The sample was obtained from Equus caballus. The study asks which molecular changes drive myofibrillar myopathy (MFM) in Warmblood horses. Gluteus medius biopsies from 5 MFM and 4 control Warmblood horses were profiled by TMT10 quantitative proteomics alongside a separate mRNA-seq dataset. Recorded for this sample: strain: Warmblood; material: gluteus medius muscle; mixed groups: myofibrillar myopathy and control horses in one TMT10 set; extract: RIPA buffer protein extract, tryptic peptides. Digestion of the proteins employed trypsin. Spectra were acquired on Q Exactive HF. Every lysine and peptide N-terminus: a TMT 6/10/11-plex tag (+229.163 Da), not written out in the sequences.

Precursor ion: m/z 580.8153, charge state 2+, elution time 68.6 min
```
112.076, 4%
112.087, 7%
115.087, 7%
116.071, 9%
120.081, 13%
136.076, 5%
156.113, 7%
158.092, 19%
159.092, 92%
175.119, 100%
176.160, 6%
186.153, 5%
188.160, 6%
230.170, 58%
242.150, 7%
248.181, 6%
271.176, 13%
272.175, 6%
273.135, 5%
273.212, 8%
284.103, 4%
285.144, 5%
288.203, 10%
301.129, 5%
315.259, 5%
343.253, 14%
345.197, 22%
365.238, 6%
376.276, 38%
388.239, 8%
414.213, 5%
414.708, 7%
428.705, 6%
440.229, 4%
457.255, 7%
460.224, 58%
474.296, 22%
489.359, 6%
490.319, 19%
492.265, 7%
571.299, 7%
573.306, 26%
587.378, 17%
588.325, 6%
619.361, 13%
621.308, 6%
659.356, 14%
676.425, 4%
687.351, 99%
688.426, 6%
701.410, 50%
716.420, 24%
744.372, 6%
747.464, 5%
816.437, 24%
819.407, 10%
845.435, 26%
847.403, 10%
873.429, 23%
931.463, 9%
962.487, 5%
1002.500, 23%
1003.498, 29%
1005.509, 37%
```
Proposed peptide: DDLNWLR
Confidence: 99%
Elemental formula: C49[13C]4H82N13[15N]O15; Precursor error: -2.4 ppm; Bond coverage: 6 of 6; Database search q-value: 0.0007; Observed mass: 1159.616 Da
Fragment ions: 112.087 (imm. R-17) | 158.092 (y1-17) | 159.092 (imm. W) | 175.119 (y1) | 230.170 (intact tag) | 271.176 (y2-17) | 273.135 (int(NW-28)) | 288.203 (y2) | 301.129 (int(NW)) | 345.197 (b1) | 414.213 (int(LNW)) | 457.255 (y3-17) | 460.224 (b2) | 571.299 (y4-17) | 573.306 (b3) | 588.325 (y4) | 659.356 (a4) | 687.351 (b4) | 701.410 (y5) | 816.437 (y6) | 845.435 (a5) | 873.429 (b5)
Probably co-isolated: LMIEMDGTENK (3+, m/z 580.31): 376.276 (y1) | 474.296 (b2) | 490.319 (y2) | 587.378 (b3) | 619.361 (y3) | 716.420 (b4) | 962.487 (b6)